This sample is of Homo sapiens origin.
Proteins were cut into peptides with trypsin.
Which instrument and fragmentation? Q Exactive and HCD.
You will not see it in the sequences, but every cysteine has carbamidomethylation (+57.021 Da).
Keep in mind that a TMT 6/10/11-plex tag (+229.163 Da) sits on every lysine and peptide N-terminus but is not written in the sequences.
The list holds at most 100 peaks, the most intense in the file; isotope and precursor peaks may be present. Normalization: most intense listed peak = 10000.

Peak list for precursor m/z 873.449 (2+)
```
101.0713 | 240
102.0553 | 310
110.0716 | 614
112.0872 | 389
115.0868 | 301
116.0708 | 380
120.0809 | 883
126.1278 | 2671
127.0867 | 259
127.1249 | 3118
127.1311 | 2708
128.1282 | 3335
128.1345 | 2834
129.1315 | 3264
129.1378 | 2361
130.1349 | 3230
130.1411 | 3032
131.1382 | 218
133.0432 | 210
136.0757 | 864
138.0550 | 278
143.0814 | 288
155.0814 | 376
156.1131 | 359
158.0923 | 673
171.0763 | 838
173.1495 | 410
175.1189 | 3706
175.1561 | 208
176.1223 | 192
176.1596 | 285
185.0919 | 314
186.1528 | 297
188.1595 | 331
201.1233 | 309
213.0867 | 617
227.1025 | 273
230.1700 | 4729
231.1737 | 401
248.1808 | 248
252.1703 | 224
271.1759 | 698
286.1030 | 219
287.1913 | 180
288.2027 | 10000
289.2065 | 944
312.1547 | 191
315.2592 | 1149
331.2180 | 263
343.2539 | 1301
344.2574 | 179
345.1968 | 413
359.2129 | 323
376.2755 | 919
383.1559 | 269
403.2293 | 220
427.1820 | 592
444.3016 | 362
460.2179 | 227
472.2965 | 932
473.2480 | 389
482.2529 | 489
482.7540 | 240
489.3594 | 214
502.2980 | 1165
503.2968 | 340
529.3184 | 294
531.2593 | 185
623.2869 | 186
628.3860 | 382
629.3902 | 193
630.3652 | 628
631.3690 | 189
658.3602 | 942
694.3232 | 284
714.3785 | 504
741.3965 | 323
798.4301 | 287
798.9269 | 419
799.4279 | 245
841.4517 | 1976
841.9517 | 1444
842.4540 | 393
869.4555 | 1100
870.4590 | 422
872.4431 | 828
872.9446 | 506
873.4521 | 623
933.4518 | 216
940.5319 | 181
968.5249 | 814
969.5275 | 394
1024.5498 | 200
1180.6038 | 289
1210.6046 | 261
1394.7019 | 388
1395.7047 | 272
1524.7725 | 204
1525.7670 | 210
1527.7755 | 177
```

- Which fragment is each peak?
  - 175.1189: y1
- 288.2027: y2
- 403.2293: y3
- 502.2980: y4
- 714.3785: y6
- 343.2539: b1
- 472.2965: b2
- 529.3184: b3
- 658.3602: b4
- 933.4518: b6
- 158.0923: y1-NH3
- 271.1759: y2-NH3
- 1210.6046: y11-CH4SO
- 741.3965: b5-CH4SO
- 869.4555: b6-CH4SO
- 968.5249: b7-CH4SO
- 1180.6038: b9-CH4SO
- 1394.7019: b11-CH4SO
- 315.2592: a1
- 444.3016: a2
- 630.3652: a4
- 841.4517: parent-CH4SO 2+
- 873.4521: parent 2+
- 185.0919: PD-CO internal
- 213.0867: PD internal
- 312.1547: VPD internal
- 427.1820: PDVD internal
- 101.0713: Imm-Q
- 102.0553: Imm-E
- 112.0872: Imm-R-NH3
- 230.1700: whole tag
- 126.1278: reporter
- 127.1249: reporter
- 127.1311: reporter
- 128.1282: reporter
- 128.1345: reporter
- 129.1315: reporter
- 129.1378: reporter
- 130.1349: reporter
- 130.1411: reporter
- 131.1382: reporter
- 176.1223: y1 isotope
- 231.1737: whole tag isotope
- 289.2065: y2 isotope
- 344.2574: b1 isotope
- 503.2968: y4 isotope
- 631.3690: a4 isotope
- 841.9517: parent-CH4SO 2+ isotope
- 842.4540: parent-CH4SO 2+ 2nd isotope
- 870.4590: b6-CH4SO isotope
- 969.5275: b7-CH4SO isotope
- 1395.7047: b11-CH4SO isotope

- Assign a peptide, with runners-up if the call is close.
  IEGEM(+15.99)QVPDVDIR, 99%